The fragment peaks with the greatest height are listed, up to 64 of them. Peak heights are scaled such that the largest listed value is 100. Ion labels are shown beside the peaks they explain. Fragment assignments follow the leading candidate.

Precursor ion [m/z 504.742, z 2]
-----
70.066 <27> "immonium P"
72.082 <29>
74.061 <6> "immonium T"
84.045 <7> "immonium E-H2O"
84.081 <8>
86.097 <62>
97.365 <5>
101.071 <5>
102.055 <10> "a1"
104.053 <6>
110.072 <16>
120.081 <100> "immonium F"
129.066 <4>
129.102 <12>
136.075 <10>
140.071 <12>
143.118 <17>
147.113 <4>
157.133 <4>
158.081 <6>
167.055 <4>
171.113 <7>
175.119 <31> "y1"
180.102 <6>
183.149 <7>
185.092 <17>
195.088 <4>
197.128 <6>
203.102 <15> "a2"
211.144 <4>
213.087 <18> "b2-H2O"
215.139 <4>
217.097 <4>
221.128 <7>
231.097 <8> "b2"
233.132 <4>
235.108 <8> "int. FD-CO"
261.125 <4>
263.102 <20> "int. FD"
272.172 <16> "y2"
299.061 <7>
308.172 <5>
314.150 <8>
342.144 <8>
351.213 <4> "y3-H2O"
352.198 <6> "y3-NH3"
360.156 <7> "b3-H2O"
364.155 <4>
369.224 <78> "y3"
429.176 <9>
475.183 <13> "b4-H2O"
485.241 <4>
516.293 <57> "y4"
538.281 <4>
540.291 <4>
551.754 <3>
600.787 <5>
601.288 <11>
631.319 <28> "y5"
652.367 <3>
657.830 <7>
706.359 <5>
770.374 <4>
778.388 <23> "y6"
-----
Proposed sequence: ETFDFPPR (near certain)
Mods: none
Elemental formula: C47H65N11O14
Bonds covered: 6 of 7
From protein: L-lactate permease (Pden_2927, A1B667)
Location: 286-293
Species: Paracoccus denitrificans
Measured neutral mass: 1007.469 Da
Order not shown by the fragments: E1-T2

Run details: The origin of the sample is Paracoccus denitrificans SD1. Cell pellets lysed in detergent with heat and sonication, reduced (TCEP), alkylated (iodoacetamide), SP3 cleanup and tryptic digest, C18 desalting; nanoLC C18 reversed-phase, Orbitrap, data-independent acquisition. Experimental condition: material: cells. Proteolytic enzyme: trypsin. Acquired on Orbitrap Exploris 480 with HCD.